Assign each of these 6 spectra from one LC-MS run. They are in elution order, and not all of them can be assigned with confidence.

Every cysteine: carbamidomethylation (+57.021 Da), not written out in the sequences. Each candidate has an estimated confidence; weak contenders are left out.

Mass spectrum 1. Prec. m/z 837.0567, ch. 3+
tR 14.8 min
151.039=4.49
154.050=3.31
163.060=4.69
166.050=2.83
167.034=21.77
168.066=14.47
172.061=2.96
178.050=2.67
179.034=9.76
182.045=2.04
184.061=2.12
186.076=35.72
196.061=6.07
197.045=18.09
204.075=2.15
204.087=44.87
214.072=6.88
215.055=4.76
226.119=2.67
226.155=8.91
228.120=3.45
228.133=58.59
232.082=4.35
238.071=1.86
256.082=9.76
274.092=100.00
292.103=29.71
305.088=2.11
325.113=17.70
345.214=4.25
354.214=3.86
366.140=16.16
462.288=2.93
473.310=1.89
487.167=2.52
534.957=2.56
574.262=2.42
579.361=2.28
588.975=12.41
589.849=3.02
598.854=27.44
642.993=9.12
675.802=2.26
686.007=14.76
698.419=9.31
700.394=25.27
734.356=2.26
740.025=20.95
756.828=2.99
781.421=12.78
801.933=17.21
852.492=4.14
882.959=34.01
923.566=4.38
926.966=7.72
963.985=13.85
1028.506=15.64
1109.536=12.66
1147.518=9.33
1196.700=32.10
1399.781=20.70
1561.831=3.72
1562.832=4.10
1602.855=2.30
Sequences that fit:
1. ATTPKPQKPTK with O-linked sugar of composition HexNAc2Hex2NeuAc2 (+1312.455 Da) (unlocalised) 90%
Explained peaks:
151.039=4.49 = n/a
154.050=3.31 = n/a
163.060=4.69 = n/a
166.050=2.83 = n/a
167.034=21.77 = n/a
168.066=14.47 = ox HexNAc-2H2O
172.061=2.96 = n/a
178.050=2.67 = n/a
179.034=9.76 = n/a
182.045=2.04 = n/a
184.061=2.12 = n/a
186.076=35.72 = ox HexNAc-H2O
196.061=6.07 = n/a
197.045=18.09 = n/a
204.075=2.15 = n/a
204.087=44.87 = ox HexNAc
214.072=6.88 = n/a
215.055=4.76 = n/a
226.119=2.67 = int. PQ
226.155=8.91 = int. PK
228.120=3.45 = n/a
228.133=58.59 = n/a
232.082=4.35 = n/a
238.071=1.86 = n/a
256.082=9.76 = n/a
274.092=100.00 = ox NeuAc-H2O
292.103=29.71 = ox NeuAc
305.088=2.11 = n/a
325.113=17.70 = n/a
345.214=4.25 = y3
354.214=3.86 = int. KPQ
366.140=16.16 = ox HexHexNAc
462.288=2.93 = y8++
473.310=1.89 = y4
487.167=2.52 = n/a
534.957=2.56 = n/a
574.262=2.42 = n/a
579.361=2.28 = int. PKPQK
588.975=12.41 = n/a
589.849=3.02 = n/a
598.854=27.44 = Y0++
642.993=9.12 = n/a
675.802=2.26 = n/a
686.007=14.76 = n/a
698.419=9.31 = y6
700.394=25.27 = Y1++
734.356=2.26 = n/a
740.025=20.95 = n/a
756.828=2.99 = n/a
781.421=12.78 = n/a
801.933=17.21 = n/a
852.492=4.14 = b8
882.959=34.01 = n/a
923.566=4.38 = y8
926.966=7.72 = n/a
963.985=13.85 = n/a
1028.506=15.64 = n/a
1109.536=12.66 = n/a
1147.518=9.33 = n/a
1196.700=32.10 = Y0
1399.781=20.70 = Y1
1561.831=3.72 = n/a
1562.832=4.10 = n/a
1602.855=2.30 = n/a

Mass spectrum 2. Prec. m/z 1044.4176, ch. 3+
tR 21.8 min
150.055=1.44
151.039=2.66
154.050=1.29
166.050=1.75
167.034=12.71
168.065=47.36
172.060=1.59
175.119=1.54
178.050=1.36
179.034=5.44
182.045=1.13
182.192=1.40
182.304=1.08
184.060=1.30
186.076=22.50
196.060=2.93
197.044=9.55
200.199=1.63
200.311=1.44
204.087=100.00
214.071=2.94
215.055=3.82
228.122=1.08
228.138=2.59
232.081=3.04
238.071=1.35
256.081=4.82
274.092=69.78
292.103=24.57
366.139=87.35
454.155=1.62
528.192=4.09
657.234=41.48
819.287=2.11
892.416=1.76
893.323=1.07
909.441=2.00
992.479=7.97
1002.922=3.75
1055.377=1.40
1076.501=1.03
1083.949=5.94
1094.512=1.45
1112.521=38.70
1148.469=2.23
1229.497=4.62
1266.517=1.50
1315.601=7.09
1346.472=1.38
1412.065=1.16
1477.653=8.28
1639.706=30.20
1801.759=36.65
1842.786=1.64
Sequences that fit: unassigned

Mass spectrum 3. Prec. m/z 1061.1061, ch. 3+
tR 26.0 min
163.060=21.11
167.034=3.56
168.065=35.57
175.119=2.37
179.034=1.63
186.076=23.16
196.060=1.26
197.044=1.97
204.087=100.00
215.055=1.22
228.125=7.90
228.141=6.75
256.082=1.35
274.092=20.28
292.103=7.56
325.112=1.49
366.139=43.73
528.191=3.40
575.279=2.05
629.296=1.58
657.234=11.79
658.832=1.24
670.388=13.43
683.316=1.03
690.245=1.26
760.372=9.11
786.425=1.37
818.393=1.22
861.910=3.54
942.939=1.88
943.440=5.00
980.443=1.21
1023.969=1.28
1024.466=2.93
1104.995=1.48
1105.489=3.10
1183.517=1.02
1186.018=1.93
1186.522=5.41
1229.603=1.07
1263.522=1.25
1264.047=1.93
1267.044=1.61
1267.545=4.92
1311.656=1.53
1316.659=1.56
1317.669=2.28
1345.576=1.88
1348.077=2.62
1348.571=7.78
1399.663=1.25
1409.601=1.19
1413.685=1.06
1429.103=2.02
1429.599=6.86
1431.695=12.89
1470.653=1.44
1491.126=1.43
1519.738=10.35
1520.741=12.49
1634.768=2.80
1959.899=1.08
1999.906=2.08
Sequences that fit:
1. VNSTELFHVDR plus an N-glycan near 1865 Da; its composition is open 90%
Explained peaks:
163.060=21.11 = n/a
167.034=3.56 = n/a
168.065=35.57 = ox HexNAc-2H2O
175.119=2.37 = y1
179.034=1.63 = n/a
186.076=23.16 = ox HexNAc-H2O
196.060=1.26 = n/a
197.044=1.97 = n/a
204.087=100.00 = ox HexNAc
215.055=1.22 = n/a
228.125=7.90 = n/a
228.141=6.75 = n/a
256.082=1.35 = n/a
274.092=20.28 = n/a
292.103=7.56 = n/a
325.112=1.49 = n/a
366.139=43.73 = ox HexHexNAc
528.191=3.40 = ox Hex2HexNAc
575.279=2.05 = n/a
629.296=1.58 = n/a
657.234=11.79 = n/a
658.832=1.24 = Y0++
670.388=13.43 = n/a
683.316=1.03 = n/a
690.245=1.26 = n/a
760.372=9.11 = Y1++
786.425=1.37 = y6
818.393=1.22 = n/a
861.910=3.54 = Y2++
942.939=1.88 = Y3++
943.440=5.00 = n/a
980.443=1.21 = n/a
1023.969=1.28 = Y4++
1024.466=2.93 = Y4++ isotope
1104.995=1.48 = Y5++
1105.489=3.10 = Y5++ isotope
1183.517=1.02 = n/a
1186.018=1.93 = n/a
1186.522=5.41 = n/a
1229.603=1.07 = n/a
1263.522=1.25 = n/a
1264.047=1.93 = n/a
1267.044=1.61 = n/a
1267.545=4.92 = n/a
1311.656=1.53 = n/a
1316.659=1.56 = Y0
1317.669=2.28 = Y0 isotope
1345.576=1.88 = n/a
1348.077=2.62 = n/a
1348.571=7.78 = n/a
1399.663=1.25 = n/a
1409.601=1.19 = n/a
1413.685=1.06 = n/a
1429.103=2.02 = n/a
1429.599=6.86 = n/a
1431.695=12.89 = n/a
1470.653=1.44 = n/a
1491.126=1.43 = n/a
1519.738=10.35 = Y1
1520.741=12.49 = Y1 isotope
1634.768=2.80 = n/a
1959.899=1.08 = n/a
1999.906=2.08 = n/a

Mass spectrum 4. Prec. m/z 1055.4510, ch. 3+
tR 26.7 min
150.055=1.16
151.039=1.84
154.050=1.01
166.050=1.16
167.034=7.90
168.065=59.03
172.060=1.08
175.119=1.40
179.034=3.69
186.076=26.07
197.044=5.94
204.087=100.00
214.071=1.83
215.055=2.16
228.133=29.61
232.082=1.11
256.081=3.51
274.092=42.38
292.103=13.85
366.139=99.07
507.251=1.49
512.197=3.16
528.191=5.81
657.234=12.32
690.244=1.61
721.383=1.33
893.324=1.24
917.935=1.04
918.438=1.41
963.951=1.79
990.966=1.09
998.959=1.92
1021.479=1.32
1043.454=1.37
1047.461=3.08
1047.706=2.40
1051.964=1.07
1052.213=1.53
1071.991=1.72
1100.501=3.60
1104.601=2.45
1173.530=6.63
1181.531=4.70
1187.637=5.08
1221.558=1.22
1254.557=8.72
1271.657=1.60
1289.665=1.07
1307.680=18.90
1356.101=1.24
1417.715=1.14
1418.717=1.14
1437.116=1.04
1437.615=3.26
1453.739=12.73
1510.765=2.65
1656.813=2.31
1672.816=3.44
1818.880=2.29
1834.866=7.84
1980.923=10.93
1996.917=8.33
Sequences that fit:
1. GLN(+2059.73)VTLSSTGR 90%
Modified residues: an N-glycan of composition HexNAc4Hex5Fuc1NeuAc1 on N3
Explained peaks:
150.055=1.16 = n/a
151.039=1.84 = n/a
154.050=1.01 = n/a
166.050=1.16 = n/a
167.034=7.90 = n/a
168.065=59.03 = ox HexNAc-2H2O
172.060=1.08 = n/a
175.119=1.40 = y1
179.034=3.69 = n/a
186.076=26.07 = ox HexNAc-H2O
197.044=5.94 = n/a
204.087=100.00 = ox HexNAc
214.071=1.83 = n/a
215.055=2.16 = n/a
228.133=29.61 = int. LN
232.082=1.11 = n/a
256.081=3.51 = n/a
274.092=42.38 = ox NeuAc-H2O
292.103=13.85 = ox NeuAc
366.139=99.07 = ox HexHexNAc
507.251=1.49 = y5
512.197=3.16 = ox HexHexNAcFuc
528.191=5.81 = ox Hex2HexNAc
657.234=12.32 = ox HexHexNAcNeuAc
690.244=1.61 = n/a
721.383=1.33 = y7
893.324=1.24 = n/a
917.935=1.04 = Y4++
918.438=1.41 = Y4++ isotope
963.951=1.79 = n/a
990.966=1.09 = n/a
998.959=1.92 = Y5++
1021.479=1.32 = n/a
1043.454=1.37 = n/a
1047.461=3.08 = n/a
1047.706=2.40 = n/a
1051.964=1.07 = n/a
1052.213=1.53 = n/a
1071.991=1.72 = n/a
1100.501=3.60 = n/a
1104.601=2.45 = Y0
1173.530=6.63 = n/a
1181.531=4.70 = n/a
1187.637=5.08 = n/a
1221.558=1.22 = n/a
1254.557=8.72 = n/a
1271.657=1.60 = n/a
1289.665=1.07 = n/a
1307.680=18.90 = Y1
1356.101=1.24 = n/a
1417.715=1.14 = n/a
1418.717=1.14 = n/a
1437.116=1.04 = n/a
1437.615=3.26 = n/a
1453.739=12.73 = Y1+Fuc
1510.765=2.65 = Y2
1656.813=2.31 = Y2+Fuc
1672.816=3.44 = Y3
1818.880=2.29 = n/a
1834.866=7.84 = Y4
1980.923=10.93 = n/a
1996.917=8.33 = Y5

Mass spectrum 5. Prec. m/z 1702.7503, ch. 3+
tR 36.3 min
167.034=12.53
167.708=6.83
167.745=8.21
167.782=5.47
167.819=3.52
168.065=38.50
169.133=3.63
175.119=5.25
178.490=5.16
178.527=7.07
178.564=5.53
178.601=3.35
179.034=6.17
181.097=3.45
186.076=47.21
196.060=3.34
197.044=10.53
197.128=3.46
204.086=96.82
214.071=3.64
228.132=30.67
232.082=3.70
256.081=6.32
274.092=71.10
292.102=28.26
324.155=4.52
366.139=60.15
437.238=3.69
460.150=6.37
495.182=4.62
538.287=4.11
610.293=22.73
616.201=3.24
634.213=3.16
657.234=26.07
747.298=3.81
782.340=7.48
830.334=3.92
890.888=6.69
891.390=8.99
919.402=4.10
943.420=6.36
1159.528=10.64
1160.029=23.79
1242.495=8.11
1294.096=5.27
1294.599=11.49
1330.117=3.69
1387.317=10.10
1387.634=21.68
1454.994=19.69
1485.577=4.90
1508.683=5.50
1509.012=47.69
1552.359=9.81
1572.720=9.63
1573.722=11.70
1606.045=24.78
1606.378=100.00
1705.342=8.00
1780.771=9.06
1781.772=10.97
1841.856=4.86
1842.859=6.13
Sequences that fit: no reliable match

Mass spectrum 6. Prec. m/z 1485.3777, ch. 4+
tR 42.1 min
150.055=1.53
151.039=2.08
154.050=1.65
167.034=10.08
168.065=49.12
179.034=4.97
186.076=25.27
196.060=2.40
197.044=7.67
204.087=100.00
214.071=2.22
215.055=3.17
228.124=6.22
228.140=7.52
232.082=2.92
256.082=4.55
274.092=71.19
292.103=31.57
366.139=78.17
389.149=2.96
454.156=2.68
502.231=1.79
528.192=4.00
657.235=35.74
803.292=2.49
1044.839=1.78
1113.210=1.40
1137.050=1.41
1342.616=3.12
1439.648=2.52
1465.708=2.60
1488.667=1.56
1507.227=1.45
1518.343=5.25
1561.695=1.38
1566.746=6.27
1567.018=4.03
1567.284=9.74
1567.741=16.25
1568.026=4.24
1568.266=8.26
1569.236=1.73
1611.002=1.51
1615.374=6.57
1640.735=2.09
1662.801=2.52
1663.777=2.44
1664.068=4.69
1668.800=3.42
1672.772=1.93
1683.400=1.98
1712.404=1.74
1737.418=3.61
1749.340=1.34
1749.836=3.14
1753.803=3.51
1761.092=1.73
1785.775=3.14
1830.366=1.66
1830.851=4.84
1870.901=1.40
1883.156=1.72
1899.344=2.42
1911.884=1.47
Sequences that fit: no confident match

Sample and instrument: Experimental condition: material: serum. The protease used was trypsin. For these spectra the fragmentation method was HCD.